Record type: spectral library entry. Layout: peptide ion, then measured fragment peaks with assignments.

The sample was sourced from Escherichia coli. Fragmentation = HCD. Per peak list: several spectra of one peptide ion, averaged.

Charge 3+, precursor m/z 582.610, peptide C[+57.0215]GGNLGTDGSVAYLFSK
1) 120.0809|0.48 imm(F)
2) 124.4902|0.16
3) 124.4981|0.25
4) 124.5100|0.30
5) 124.5162|0.13
6) 124.5242|0.29
7) 124.5380|0.25
8) 124.5486|0.28
9) 127.0504|0.09
10) 129.1024|0.35 y1-H2O
11) 130.0865|0.17 y1-NH3
12) 133.0431|0.53 a1
13) 136.0757|0.70 imm(Y)
14) 141.0658|0.12
15) 143.1178|0.21
16) 147.1127|0.30 y1
17) 157.1336|0.08
18) 159.0918|0.09
19) 159.1128|0.14
20) 169.1335|0.11
21) 173.1283|0.12
22) 175.1189|0.11
23) 181.0970|0.08
24) 191.1177|0.14
25) 197.1285|0.17
26) 199.1077|0.10
27) 207.1127|0.21
28) 216.1341|0.13 y2-H2O
29) 217.0818|0.10 internal-TD
30) 218.0592|0.14 b2
31) 219.1125|0.14
32) 229.0932|0.09 internal-GGN
33) 234.1447|0.59 y2
34) 242.0768|0.10
35) 243.1338|0.09
36) 244.0925|0.14
37) 249.1595|0.12 internal-YL-CO
38) 256.0927|0.11
39) 275.0804|0.14 b3
40) 277.1544|0.15 internal-YL
41) 301.7874|0.31
42) 344.1021|0.09
43) 365.1274|0.73
44) 372.0969|0.10 b4-NH3
45) 379.1448|0.23
46) 381.2128|0.73 y3
47) 389.1233|0.53 b4
48) 447.7450|0.16
49) 451.2373|0.10
50) 474.2124|0.10 a5
51) 485.1809|0.21 b5-NH3
52) 494.2969|0.40 y4
53) 502.2074|0.27 b5
54) 542.2028|0.20 b6-NH3
55) 559.2289|0.13 b6
56) 657.3604|0.52 y5
57) 728.3976|1.00 y6
58) 797.4302|0.25
59) 827.4653|0.25 y7
60) 883.3343|0.09
61) 884.3245|0.10
62) 894.4821|0.27
63) 901.3457|0.17 b10-H2O
64) 971.5178|0.12 y9
P(correct): 99%